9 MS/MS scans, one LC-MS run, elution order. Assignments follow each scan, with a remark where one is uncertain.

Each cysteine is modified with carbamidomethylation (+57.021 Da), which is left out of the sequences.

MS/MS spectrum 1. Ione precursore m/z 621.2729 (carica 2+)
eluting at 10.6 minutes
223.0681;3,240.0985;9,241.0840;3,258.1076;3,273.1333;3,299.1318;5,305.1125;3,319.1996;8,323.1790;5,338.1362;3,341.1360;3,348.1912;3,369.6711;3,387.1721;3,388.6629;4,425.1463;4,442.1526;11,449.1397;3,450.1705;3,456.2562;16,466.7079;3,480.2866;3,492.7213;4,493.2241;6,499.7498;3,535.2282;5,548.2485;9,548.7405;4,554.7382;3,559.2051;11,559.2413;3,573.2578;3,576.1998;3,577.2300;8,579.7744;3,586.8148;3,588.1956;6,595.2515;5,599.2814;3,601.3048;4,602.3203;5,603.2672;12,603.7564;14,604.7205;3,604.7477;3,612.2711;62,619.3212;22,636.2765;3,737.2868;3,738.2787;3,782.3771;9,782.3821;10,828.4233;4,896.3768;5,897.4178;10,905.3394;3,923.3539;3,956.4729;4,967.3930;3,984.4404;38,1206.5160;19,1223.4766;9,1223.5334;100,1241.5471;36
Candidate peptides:
1. EQSDYYHATK	99%
Molecular formula: C54H76N14O20
Calculated mass: 1240.5360 Da
Explained intensity: 45%
Species: Caulobacter vibrioides
Order taken from the database: E1-Q2, A8-K10
Peak identities: y3 = 319.20, y4 = 456.26, y5 = 619.32, y6 = 782.38, y7 = 897.42, y8 = 984.44, y8^2 = 492.72, b2 = 258.11, b7 = 923.35, y5-H2O = 601.30, y9-NH3^2 = 548.25, b2-H2O = 240.10, b2-NH3 = 241.08, b4-H2O = 442.15, b7-H2O = 905.34, precursor-H2O^2 = 612.27, precursor = 1241.55, internal YYHA = 535.23

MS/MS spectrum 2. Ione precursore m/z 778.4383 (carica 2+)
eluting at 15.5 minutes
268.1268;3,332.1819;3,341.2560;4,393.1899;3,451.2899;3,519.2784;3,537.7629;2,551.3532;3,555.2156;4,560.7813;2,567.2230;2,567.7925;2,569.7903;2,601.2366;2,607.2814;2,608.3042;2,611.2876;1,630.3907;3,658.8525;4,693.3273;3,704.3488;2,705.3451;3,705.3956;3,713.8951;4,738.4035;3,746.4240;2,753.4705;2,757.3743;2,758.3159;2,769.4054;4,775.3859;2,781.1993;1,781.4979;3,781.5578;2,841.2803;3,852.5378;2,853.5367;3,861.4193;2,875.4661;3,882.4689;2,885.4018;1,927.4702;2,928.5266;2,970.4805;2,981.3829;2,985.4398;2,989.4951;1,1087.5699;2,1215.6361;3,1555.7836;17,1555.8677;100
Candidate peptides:
1. KLVQVNVAPHDAHK	90%
Molecular formula: C69H114N22O19
Calculated mass: 1554.8631 Da
Explained intensity: 12%
Species: Caulobacter vibrioides
Order taken from the database: K1-V3, V5-V7, P9-H13
Peak identities: y6 = 704.35, y7 = 775.39, y10 = 1087.57, y11 = 1215.64, b3 = 341.26, b7 = 781.50, b8 = 852.54, b13^2 = 705.40, y7-H2O = 757.37, y9-H2O = 970.48, b5-NH3 = 551.35

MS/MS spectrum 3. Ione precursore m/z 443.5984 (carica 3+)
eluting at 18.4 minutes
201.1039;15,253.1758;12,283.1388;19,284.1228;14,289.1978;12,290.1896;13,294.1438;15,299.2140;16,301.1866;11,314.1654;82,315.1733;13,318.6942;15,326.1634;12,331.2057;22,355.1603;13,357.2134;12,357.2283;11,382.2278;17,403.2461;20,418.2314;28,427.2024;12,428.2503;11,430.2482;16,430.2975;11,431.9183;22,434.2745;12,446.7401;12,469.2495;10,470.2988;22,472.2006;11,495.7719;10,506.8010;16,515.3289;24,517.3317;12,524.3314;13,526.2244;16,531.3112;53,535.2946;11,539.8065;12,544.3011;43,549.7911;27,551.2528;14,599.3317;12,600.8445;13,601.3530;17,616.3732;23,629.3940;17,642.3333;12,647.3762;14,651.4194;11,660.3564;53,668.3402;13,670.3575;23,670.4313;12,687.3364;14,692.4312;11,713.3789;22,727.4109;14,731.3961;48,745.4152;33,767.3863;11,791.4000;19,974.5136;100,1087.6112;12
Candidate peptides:
1. KIIDKAELEAAK	99%
Molecular formula: C59H105N15O19
Calculated mass: 1327.7711 Da
Explained intensity: 37%
Species: Caulobacter vibrioides
Order taken from the database: E9-K12
Peak identities: y4 = 418.23, y5 = 531.31, y6 = 660.36, y7 = 731.40, y8^2 = 430.25, y9 = 974.51, y10 = 1087.61, y10^2 = 544.30, y11^2 = 600.84, b4 = 470.30, y4-NH3^2 = 201.10, y7-H2O = 713.38, y10-H2O^2 = 535.29, b6-H2O = 651.42, internal IDK = 357.21, internal IDKA = 428.25

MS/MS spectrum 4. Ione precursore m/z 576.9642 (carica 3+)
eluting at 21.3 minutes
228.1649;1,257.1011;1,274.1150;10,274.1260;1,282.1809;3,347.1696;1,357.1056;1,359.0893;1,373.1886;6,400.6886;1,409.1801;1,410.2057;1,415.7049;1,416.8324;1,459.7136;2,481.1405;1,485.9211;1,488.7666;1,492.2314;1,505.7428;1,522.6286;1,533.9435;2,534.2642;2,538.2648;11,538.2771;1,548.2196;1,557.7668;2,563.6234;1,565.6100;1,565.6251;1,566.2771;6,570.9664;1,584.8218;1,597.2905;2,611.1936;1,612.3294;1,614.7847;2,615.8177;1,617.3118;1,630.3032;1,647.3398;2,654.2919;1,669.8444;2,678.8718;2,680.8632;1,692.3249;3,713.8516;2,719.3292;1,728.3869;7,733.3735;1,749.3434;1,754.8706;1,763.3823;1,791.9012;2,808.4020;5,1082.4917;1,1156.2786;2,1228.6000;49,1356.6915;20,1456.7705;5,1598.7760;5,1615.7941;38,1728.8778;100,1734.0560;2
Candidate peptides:
1. LCVKPPERPDTMTGK	99%
Molecular formula: C73H125N21O23S2
Calculated mass: 1727.8699 Da
Explained intensity: 74%
Species: Caulobacter vibrioides
Order taken from the database: P6-R8, P9-T11, M12-T13
Peak identities: y7 = 749.34, y10^2 = 566.28, y11 = 1228.60, y12 = 1356.69, y13^2 = 728.39, y14 = 1615.79, y14^2 = 808.40, b2 = 274.13, b3 = 373.19, b11^2 = 647.34, b13^2 = 763.38, b14^2 = 791.90, y10-NH3^2 = 557.77, y12-H2O^2 = 669.84, y14-NH3 = 1598.78, b13-NH3^2 = 754.87, precursor-H2O^3 = 570.97, precursor = 1728.88

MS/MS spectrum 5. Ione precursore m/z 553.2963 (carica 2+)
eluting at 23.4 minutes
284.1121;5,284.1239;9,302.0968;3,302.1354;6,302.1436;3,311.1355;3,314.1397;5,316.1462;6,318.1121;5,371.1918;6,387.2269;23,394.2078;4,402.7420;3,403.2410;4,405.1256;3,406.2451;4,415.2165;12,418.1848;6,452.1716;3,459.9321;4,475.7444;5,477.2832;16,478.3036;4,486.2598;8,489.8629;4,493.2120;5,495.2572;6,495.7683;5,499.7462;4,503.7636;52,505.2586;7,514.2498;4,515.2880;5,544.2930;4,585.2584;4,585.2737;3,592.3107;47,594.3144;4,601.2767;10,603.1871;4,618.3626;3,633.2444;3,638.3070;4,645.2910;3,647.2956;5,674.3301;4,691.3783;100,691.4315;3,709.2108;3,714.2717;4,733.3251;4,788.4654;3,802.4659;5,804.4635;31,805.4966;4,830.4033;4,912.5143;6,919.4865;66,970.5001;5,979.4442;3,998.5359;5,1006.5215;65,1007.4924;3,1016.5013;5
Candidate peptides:
1. VSDIVDAMKK	99%
Molecular formula: C47H84N12O16S
Calculated mass: 1104.5849 Da
Explained intensity: 64%
Species: Caulobacter vibrioides
Order taken from the database: M8-K10
Peak identities: y3 = 406.25, y4 = 477.28, y5 = 592.31, y6 = 691.38, y7 = 804.46, y8 = 919.49, y9 = 1006.52, y9^2 = 503.76, b3 = 302.14, b4 = 415.22, y9-NH3^2 = 495.26, b3-H2O = 284.12, precursor-H2O^2 = 544.29, internal DAM = 318.11

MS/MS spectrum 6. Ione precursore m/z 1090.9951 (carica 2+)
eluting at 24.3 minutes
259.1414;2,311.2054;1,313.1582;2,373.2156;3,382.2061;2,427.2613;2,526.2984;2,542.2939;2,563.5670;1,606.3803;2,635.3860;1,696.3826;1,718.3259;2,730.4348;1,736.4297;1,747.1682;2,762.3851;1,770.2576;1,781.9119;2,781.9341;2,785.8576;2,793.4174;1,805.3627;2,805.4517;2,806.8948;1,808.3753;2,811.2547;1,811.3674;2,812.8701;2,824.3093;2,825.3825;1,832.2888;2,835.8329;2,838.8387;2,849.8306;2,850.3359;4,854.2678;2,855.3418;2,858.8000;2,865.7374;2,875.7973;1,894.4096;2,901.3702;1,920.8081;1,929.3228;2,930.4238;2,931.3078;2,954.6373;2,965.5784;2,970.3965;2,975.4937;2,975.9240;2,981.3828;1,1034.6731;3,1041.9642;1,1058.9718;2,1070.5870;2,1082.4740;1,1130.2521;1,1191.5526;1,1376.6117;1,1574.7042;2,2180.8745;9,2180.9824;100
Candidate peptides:
1. AVGGGIASVM[Oxidation]MNSGQSCNAPTR	30%
2. AVAGGVASVM[Oxidation]MNSGQSCNAPTR	15%
3. AVAGGVASVMM[Oxidation]NSGQSCNAPTR	15%
Peak identities under the best match: y3 = 373.22, y6 = 718.33, y7 = 805.36, b7 = 526.30, b13 = 1191.55, b15 = 1376.61, y2-NH3 = 259.14, y16-NH3^2 = 855.34, precursor-NH3^2 = 1082.47, precursor = 2180.98

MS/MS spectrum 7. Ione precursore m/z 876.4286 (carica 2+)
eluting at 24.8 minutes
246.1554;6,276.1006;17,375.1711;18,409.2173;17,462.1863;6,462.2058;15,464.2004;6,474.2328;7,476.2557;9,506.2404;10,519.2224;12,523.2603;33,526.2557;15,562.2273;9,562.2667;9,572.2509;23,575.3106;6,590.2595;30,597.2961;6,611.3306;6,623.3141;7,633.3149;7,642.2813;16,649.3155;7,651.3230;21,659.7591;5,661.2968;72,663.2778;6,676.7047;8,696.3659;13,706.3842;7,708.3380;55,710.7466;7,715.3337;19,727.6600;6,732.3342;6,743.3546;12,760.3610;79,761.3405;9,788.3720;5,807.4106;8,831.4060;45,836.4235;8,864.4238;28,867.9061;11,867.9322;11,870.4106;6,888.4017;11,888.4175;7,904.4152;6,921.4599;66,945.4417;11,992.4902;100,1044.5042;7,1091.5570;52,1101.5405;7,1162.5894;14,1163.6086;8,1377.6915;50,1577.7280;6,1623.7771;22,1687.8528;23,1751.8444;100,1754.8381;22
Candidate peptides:
1. GAM[Oxidation]VSGAAVAGGVGGANYAR	99%
Molecular formula: C72H118N24O25S
Calculated mass: 1750.8421 Da
Explained intensity: 78%
Species: Caulobacter vibrioides
Order taken from the database: G1-A2, G15-A16
Peak identities: y2 = 246.16, y3 = 409.22, y4 = 523.26, y6 = 651.32, y7 = 708.34, y8 = 807.41, y9 = 864.42, y10 = 921.46, y11 = 992.49, y12 = 1091.56, y13 = 1162.59, y16 = 1377.69, y18 = 1623.78, b3 = 276.10, b4 = 375.17, b5 = 462.21, b6 = 519.22, b7 = 590.26, b8 = 661.30, b9 = 760.36, b10 = 831.41, b11 = 888.42, b12 = 945.44, b13 = 1044.50, b14 = 1101.54, b19 = 1577.73, y4-NH3 = 506.24, y10-NH3 = 904.42, b7-H2O = 572.25, b8-CH4SO = 597.30, b9-CH4SO = 696.37, b11-H2O = 870.41, a7 = 562.27, precursor-NH3^2 = 867.91, precursor = 1751.84

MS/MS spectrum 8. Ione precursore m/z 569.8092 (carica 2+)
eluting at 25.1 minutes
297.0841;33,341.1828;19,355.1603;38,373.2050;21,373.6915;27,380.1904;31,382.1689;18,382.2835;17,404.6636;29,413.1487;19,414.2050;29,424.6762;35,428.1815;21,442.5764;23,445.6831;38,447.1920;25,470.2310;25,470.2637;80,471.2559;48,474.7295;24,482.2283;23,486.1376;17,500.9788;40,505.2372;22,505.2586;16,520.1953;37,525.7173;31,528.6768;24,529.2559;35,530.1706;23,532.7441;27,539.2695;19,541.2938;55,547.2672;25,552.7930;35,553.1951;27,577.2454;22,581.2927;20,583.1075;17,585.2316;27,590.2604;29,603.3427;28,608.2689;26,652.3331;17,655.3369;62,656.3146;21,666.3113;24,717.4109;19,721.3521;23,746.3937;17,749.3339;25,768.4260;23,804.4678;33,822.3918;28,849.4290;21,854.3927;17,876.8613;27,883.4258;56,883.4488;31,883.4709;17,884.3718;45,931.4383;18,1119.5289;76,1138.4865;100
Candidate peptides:
1. GVVDINAPPEK	99%
Molecular formula: C50H83N13O17
Calculated mass: 1137.6030 Da
Explained intensity: 16%
Species: Caulobacter vibrioides
Order taken from the database: G1-V3, P9-K11
Peak identities: y3 = 373.21, y4 = 470.26, y5 = 541.29, y6 = 655.34, y7 = 768.43, y8 = 883.45, b6-NH3 = 581.29, b7-NH3 = 652.33

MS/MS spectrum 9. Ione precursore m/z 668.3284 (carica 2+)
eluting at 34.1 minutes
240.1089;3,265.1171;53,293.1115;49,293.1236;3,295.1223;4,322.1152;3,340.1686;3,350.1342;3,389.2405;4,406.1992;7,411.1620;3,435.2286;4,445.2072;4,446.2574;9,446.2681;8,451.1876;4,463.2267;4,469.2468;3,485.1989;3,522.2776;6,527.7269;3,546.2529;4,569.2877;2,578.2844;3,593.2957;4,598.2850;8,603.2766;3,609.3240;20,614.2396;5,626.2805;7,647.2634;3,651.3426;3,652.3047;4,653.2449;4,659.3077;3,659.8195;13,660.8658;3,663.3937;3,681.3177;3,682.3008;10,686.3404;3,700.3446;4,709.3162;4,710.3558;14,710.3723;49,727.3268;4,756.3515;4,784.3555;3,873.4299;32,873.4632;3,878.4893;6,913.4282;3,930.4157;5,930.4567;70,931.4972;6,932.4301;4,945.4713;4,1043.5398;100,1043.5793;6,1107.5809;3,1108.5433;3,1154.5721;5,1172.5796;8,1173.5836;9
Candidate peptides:
1. NIYAQVIDDER	60%
Peak identities: y8 = 945.47, y9 = 1108.54, y9-NH3^2 = 546.25, b4-NH3 = 445.21, precursor-NH3^2 = 659.82

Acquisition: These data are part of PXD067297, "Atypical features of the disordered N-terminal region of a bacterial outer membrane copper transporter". Source species: Caulobacter vibrioides NA1000. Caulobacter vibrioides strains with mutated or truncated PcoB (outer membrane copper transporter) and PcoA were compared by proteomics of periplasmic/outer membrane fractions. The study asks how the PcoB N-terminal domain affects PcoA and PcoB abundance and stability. Recorded for this sample: strain: NA1000; medium: PYE. The proteins were cleaved with trypsin. Acquired on timsTOF Pro.